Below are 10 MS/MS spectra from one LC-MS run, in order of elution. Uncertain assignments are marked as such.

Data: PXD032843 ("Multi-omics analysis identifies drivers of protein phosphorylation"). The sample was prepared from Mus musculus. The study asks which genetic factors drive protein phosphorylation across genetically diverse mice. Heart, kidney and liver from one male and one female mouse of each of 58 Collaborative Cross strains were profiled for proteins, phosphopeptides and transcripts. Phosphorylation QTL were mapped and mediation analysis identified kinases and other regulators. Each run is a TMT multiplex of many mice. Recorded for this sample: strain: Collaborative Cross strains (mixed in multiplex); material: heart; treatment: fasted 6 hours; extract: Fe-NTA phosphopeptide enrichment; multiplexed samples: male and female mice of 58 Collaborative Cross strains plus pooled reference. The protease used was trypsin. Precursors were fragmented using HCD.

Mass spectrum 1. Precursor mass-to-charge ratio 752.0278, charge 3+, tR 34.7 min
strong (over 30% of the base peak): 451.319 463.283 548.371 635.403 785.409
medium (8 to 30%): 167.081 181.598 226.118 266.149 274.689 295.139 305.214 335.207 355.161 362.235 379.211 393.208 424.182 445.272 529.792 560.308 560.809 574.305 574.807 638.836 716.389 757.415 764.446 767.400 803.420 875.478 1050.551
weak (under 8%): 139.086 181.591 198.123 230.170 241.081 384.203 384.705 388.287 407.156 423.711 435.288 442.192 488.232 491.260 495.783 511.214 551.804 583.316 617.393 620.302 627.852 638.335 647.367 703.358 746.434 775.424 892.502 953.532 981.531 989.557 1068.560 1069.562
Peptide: [TMTpro]-GTPSSS[Phospho]PVS[Phospho]PQESPK[TMTpro] picked at isotope +1
Match confidence: moderate
Competing matches: [TMTpro]-GTPSS[Phospho]SPVS[Phospho]PQESPK[TMTpro] picked at isotope +1 (very low)
Taxon: Mus musculus
Fragment assignments, assuming the first: 198.12 -> internal PQ-CO | 226.12 -> internal PQ | 274.69 -> y2²⁺ | 305.21 -> tag ion | 355.16 -> internal PQE | 362.24 -> b1 | 435.29 -> a2 | 442.19 -> internal PQES | 445.27 -> b2-H2O | 451.32 -> y1 | 463.28 -> b2 | 529.79 -> y7-H3PO4²⁺ | 548.37 -> y2 | 617.39 -> y3-H2O | 627.85 -> y9-H3PO4²⁺ | 635.40 -> y3 | 647.37 -> b4 | 716.39 -> b5-H2O | 746.43 -> y4-H2O | 764.45 -> y4 | 803.42 -> b6-H3PO4 | 875.48 -> y5-NH3 | 892.50 -> y5 | 989.56 -> y6

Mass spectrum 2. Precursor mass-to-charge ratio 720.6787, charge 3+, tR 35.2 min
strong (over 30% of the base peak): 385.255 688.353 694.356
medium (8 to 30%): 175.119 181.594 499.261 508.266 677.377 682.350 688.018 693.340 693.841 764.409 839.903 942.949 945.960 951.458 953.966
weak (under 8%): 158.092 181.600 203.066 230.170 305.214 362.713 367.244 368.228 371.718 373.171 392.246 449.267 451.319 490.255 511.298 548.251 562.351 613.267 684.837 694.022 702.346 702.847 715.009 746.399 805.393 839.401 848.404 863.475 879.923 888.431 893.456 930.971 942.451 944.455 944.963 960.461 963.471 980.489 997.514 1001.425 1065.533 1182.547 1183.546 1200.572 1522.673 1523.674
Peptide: [TMTpro]-SGLDSVSDSGEGRGS[Phospho]PLR
Match confidence: very high
Competing matches: none
Error: -1.7 ppm | Explained intensity: 36% | Taxon: Mus musculus
Fragment assignments: 158.09 -> y1-NH3 | 175.12 -> y1 | 305.21 -> tag ion | 362.71 -> y7-H3PO4²⁺ | 367.24 -> y3-H2O | 368.23 -> y3-NH3 | 373.17 -> internal GLDS | 385.26 -> y3 | 392.25 -> b1 | 449.27 -> b2 | 499.26 -> y10-H3PO4²⁺ | 511.30 -> y5-H3PO4 | 548.25 -> y10²⁺ | 562.35 -> b3 | 677.38 -> b4 | 688.02 -> p-H3PO4³⁺ | 693.34 -> y14-H3PO4²⁺ | 715.01 -> p-NH3³⁺ | 746.40 -> b5-H2O | 764.41 -> b5 | 839.40 -> b15-H3PO4²⁺ | 863.48 -> b6 | 997.51 -> y10-H3PO4 | 1065.53 -> b8

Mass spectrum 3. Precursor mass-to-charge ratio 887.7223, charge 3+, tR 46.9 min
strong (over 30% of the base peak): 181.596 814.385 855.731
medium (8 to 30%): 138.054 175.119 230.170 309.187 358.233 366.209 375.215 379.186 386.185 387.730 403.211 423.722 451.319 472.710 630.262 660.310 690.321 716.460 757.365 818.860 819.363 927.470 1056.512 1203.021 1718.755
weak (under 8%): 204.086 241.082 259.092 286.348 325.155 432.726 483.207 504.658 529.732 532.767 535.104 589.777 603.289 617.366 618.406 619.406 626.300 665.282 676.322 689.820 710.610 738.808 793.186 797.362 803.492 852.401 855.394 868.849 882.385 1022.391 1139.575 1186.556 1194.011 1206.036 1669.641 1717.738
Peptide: [TMTpro]-RS[Phospho]SNN[Deamidated]GGMSAEEEIGPGAEPMR
Match confidence: high
Competing matches: none
Error: -3.1 ppm | Explained intensity: 46% | Taxon: Mus musculus
Fragment assignments: 175.12 -> y1 | 241.08 -> internal EE-H2O | 259.09 -> internal EE | 309.19 -> b3-H3PO4²⁺ | 366.21 -> b4-H3PO4²⁺ | 379.19 -> y7²⁺ | 386.19 -> y3-NH3 | 403.21 -> y3 | 423.72 -> b5-H3PO4²⁺ | 472.71 -> b5²⁺ | 529.73 -> b7²⁺ | 589.78 -> b9-H3PO4²⁺ | 603.29 -> y5 | 617.37 -> b3-H3PO4 | 660.31 -> y6 | 665.28 -> b10-H2O²⁺ | 689.82 -> b11-H3PO4²⁺ | 690.32 -> b11-H3PO4²⁺ 13C | 738.81 -> b11²⁺ | 757.37 -> y7 | 797.36 -> y8-NH3 | 814.39 -> y8 | 818.86 -> b13-H3PO4²⁺ | 819.36 -> b13-H3PO4²⁺ 13C | 927.47 -> y9 | 1056.51 -> y10 | 1717.74 -> y17 | 1718.76 -> y17 13C

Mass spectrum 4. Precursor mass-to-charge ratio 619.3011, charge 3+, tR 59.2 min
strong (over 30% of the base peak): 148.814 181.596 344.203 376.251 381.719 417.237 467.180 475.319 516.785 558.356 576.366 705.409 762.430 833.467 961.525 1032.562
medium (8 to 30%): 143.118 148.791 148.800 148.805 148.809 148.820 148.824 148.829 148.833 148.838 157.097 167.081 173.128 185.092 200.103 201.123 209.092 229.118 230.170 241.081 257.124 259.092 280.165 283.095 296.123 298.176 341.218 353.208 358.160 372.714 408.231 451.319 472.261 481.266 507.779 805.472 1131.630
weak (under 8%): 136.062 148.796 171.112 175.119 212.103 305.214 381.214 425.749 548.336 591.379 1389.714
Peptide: [TMTpro]-AVTEGAQAVEEPSIC[Trioxidation]
Match confidence: moderate
Competing matches: none
Fragment assignments: 257.12 -> internal GAQ | 280.17 -> internal PSI-H2O | 283.10 -> y2 | 298.18 -> internal PSI | 305.21 -> tag ion | 358.16 -> internal VEE | 376.25 -> b1 | 467.18 -> y4 | 475.32 -> b2 | 558.36 -> b3-H2O | 576.37 -> b3 | 705.41 -> b4 | 762.43 -> b5 | 805.47 -> a6 | 833.47 -> b6 | 961.53 -> b7 | 1032.56 -> b8 | 1131.63 -> b9 | 1389.71 -> b11

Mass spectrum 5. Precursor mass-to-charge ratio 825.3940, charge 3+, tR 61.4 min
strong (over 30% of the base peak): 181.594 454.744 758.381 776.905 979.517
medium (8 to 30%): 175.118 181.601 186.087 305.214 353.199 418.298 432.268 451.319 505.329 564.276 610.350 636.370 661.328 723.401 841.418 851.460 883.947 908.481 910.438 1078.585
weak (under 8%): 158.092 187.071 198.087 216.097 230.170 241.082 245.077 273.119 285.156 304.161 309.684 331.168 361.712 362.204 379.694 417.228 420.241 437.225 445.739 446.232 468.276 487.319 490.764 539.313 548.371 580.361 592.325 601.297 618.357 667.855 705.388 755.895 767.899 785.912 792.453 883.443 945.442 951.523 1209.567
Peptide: [TMTpro]-LSMSQGAVANANST[Phospho]PPPYER
Match confidence: high
Competing matches: [TMTpro]-LSMSQGAVANANS[Phospho]TPPPYER (very low)
Error: -1.3 ppm | Explained intensity: 51% | Taxon: Mus musculus
Fragment assignments, assuming the first: 158.09 -> y1-NH3 | 175.12 -> y1 | 186.09 -> internal QG | 198.09 -> internal SQ-H2O | 216.10 -> internal SQ | 273.12 -> internal SQG | 285.16 -> internal VAN | 304.16 -> y2 | 305.21 -> tag ion | 331.17 -> y5²⁺ | 379.69 -> y6²⁺ | 418.30 -> b1 | 487.32 -> b2-H2O | 505.33 -> b2 | 564.28 -> y4 | 618.36 -> b3-H2O | 636.37 -> b3 | 661.33 -> y5 | 705.39 -> b4-H2O | 723.40 -> b4 | 758.38 -> y6 | 841.42 -> y7-H3PO4 | 851.46 -> b5 | 908.48 -> b6 | 951.52 -> a7 | 979.52 -> b7 | 1078.59 -> b8

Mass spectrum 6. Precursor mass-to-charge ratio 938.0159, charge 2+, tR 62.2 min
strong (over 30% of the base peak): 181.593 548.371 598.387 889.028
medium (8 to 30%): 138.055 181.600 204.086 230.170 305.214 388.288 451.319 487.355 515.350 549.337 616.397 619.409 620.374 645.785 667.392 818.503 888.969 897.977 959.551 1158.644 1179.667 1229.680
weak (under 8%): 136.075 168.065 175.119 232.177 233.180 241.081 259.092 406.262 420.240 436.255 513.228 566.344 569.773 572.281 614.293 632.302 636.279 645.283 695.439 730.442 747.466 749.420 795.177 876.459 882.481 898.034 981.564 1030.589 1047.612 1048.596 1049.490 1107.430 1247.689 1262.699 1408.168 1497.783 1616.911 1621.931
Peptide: [TMTpro]-PLT[Phospho]PTYAQAPK[TMTpro]
Match confidence: very high
Competing matches: none
Error: -1.5 ppm | Explained intensity: 55% | Taxon: Mus musculus
Fragment assignments: 136.08 -> imm. Y | 305.21 -> tag ion | 451.32 -> y1 | 487.36 -> a2 | 515.35 -> b2 | 548.37 -> y2 | 598.39 -> b3-H3PO4 | 619.41 -> y3 | 632.30 -> internal PTYAQA | 695.44 -> b4-H3PO4 | 730.44 -> y4-NH3 | 747.47 -> y4 | 818.50 -> y5 | 876.46 -> b5-H2O | 889.03 -> p-H3PO4²⁺ | 959.55 -> b6-H3PO4 | 981.56 -> y6 | 1030.59 -> b7-H3PO4 | 1158.64 -> b8-H3PO4 | 1179.67 -> y8 | 1229.68 -> b9-H3PO4 | 1262.70 -> y9-H3PO4

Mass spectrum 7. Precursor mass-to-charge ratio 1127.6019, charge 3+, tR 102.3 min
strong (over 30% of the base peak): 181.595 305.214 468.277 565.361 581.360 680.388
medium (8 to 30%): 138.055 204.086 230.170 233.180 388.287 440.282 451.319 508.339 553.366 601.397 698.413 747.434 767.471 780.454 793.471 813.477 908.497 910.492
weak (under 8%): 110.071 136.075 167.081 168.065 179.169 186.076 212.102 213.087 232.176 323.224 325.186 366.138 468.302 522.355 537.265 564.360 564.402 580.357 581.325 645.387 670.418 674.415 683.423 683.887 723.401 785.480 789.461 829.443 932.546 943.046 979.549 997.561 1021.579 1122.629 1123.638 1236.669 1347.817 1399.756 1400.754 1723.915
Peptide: [TMTpro]-YLPSPAK[TMTpro]PDPNLY[Phospho]NTLDLN[Deamidated]GGK[TMTpro]
Match confidence: moderate
Competing matches: none
Fragment assignments: 136.08 -> imm. Y | 212.10 -> internal PN | 213.09 -> internal PD | 305.21 -> tag ion | 325.19 -> internal PNL | 440.28 -> a1 | 451.32 -> y1 | 468.28 -> b1 | 508.34 -> y2 | 537.27 -> internal PDPNL | 553.37 -> a2 | 565.36 -> y3 | 581.36 -> b2 | 601.40 -> internal PAK[TMTpro] | 645.39 -> internal K[TMTpro]PD | 674.42 -> b7-H2O²⁺ | 680.39 -> y4 | 683.42 -> b7²⁺ | 747.43 -> b4-H2O | 780.45 -> b9-H2O²⁺ | 785.48 -> internal PSPAK[TMTpro] | 789.46 -> b9²⁺ | 793.47 -> y5 | 813.48 -> internal PAK[TMTpro]PD | 908.50 -> y6 | 1021.58 -> y7 | 1122.63 -> y8 | 1123.64 -> y8 13C | 1236.67 -> y9 | 1347.82 -> b7-H2O

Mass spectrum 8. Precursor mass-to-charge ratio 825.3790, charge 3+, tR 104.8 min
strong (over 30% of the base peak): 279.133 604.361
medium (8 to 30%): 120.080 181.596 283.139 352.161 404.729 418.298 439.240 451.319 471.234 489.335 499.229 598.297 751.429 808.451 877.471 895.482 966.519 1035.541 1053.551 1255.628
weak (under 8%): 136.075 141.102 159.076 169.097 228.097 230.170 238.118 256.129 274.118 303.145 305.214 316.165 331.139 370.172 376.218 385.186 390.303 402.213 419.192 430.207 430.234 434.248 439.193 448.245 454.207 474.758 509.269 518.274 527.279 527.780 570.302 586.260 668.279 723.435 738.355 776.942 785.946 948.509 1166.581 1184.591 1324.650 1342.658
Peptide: [TMTpro]-LADFGSASMASPANSFVGT[Phospho]PY
Match confidence: moderate
Competing matches: [TMTpro]-LADFGSASMASPANS[Phospho]FVGTPY (very low); [TMTpro]-LADFGSASMAS[Phospho]PANSFVGTPY (very low)
Fragment assignments, assuming the first: 120.08 -> imm. F | 136.08 -> imm. Y | 141.10 -> internal PA-CO | 159.08 -> internal SA | 169.10 -> internal PA | 238.12 -> internal ASP-H2O | 256.13 -> internal ASP | 279.13 -> y2 | 283.14 -> internal PAN | 305.21 -> tag ion | 370.17 -> internal SPAN | 390.30 -> a1 | 418.30 -> b1 | 419.19 -> y4-H3PO4 | 489.34 -> b2 | 604.36 -> b3 | 723.44 -> a4 | 751.43 -> b4 | 808.45 -> b5 | 877.47 -> b6-H2O | 895.48 -> b6 | 948.51 -> b7-H2O | 966.52 -> b7 | 1035.54 -> b8-H2O | 1053.55 -> b8 | 1166.58 -> b9-H2O | 1184.59 -> b9 | 1255.63 -> b10 | 1324.65 -> b11-H2O | 1342.66 -> b11

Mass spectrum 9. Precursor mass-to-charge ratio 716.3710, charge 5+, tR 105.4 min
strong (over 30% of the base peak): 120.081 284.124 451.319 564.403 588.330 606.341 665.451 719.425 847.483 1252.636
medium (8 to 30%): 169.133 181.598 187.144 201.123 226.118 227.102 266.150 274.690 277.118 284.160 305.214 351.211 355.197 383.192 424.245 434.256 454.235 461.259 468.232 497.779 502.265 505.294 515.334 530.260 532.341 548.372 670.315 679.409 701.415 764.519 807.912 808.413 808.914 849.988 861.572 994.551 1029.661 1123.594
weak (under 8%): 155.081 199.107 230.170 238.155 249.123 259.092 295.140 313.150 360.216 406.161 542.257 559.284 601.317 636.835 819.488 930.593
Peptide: [TMTpro]-EATLQFEEPEGVFPGASSAAQVS[Phospho]PVTIK[TMTpro]
Match confidence: very high
Competing matches: none
Error: -1.8 ppm | Explained intensity: 72% | Taxon: Mus musculus
Fragment assignments: 120.08 -> imm. F | 155.08 -> internal PG | 199.11 -> internal EP-CO | 201.12 -> internal VT | 226.12 -> internal PGA | 227.10 -> internal EP | 249.12 -> internal FE-CO | 259.09 -> internal EE | 277.12 -> internal FE | 284.12 -> internal PEG | 305.21 -> tag ion | 313.15 -> internal PGAS | 383.19 -> internal PEGV | 406.16 -> internal FEE | 434.26 -> b1 | 451.32 -> y1 | 505.29 -> b2 | 515.33 -> y7-H3PO4²⁺ | 530.26 -> internal PEGVF | 564.40 -> y2 | 588.33 -> b3-H2O | 606.34 -> b3 | 665.45 -> y3 | 701.42 -> b4-H2O | 719.43 -> b4 | 764.52 -> y4 | 819.49 -> a5 | 847.48 -> b5 | 849.99 -> y15-H3PO4²⁺ | 861.57 -> y5 | 930.59 -> y6-H3PO4 | 994.55 -> b6 | 1029.66 -> y7-H3PO4 | 1123.59 -> b7 | 1252.64 -> b8

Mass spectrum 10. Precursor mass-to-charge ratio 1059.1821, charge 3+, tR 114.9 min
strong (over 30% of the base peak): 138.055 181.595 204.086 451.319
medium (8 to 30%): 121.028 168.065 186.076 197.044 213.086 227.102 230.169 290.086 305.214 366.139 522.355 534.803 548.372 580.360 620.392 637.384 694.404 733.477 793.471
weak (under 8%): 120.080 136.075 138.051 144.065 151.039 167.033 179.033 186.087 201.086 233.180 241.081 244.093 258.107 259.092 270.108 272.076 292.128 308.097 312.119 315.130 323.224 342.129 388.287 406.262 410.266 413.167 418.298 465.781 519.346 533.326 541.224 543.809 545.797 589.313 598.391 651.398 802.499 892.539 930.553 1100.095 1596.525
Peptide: [TMTpro]-TLTIS[Phospho]QC[Carbamidomethyl]SLADDAAYQC[Carbamidomethyl]VVGGEK[TMTpro] picked at isotope +1
Match confidence: very high
Competing matches: none
Explained intensity: 21% | Taxon: Mus musculus
Fragment assignments: 136.08 -> imm. Y | 305.21 -> tag ion | 406.26 -> b1 | 451.32 -> y1 | 519.35 -> b2 | 580.36 -> y2 | 620.39 -> b3 | 637.38 -> y3 | 694.40 -> y4 | 733.48 -> b4 | 793.47 -> y5 | 802.50 -> b5-H3PO4 | 892.54 -> y6 | 930.55 -> b6-H3PO4